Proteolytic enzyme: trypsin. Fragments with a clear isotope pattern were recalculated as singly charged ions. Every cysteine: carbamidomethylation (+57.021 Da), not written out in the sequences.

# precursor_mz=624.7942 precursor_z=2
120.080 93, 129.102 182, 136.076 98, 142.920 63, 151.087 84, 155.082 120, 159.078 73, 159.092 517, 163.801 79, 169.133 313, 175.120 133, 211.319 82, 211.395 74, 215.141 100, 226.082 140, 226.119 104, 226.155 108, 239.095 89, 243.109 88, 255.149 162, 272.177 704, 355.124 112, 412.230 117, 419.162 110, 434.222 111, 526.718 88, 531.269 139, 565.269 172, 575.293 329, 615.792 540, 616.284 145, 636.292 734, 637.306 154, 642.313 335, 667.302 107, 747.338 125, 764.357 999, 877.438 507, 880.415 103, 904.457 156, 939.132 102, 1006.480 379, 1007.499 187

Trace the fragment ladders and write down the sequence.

Precursor at m/z 624.7942 and 2+, hence neutral mass 1247.574 Da.

From a start of water plus a proton (19.018), the y ions read from the C-terminal end:
y1 175.120: +156.102 = R
y3 434.222: +259.102 = a gap (could be C(+57.02) + V, or M + Q, in either order)
y4 565.269: +131.047 = M
y5 636.292: +71.023 = A
y6 764.357: +128.065 = Q
y7 877.438: +113.081 = L/I
y8 1006.480: +129.042 = E
Taking the last y ion from MH+ leaves 242.10 = a gap (could be N + Q, in either order)

Sequence with mass gaps: (242.10 Da)ELQAM(259.102 Da)R. L is written for L/I.

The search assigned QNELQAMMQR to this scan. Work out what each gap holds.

The gap of 242.10 is QN, calculated 242.102.
The gap of 259.102 is MQ, calculated 259.099.
The peptide's calculated mass is 1247.575 Da.

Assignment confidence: very high, 99%
Peak annotations: y1 (175.12); b2-NH3 (226.08); b2 (243.11); b3-NH3 (355.12); y3 (434.22); y4 (565.27); prec-H2O 2+ (615.79); prec-NH3 2+ (616.28); y5 (636.29); b6-NH3 (667.30); y6-NH3 (747.34); y6 (764.36); y7 (877.44); y8 (1006.48)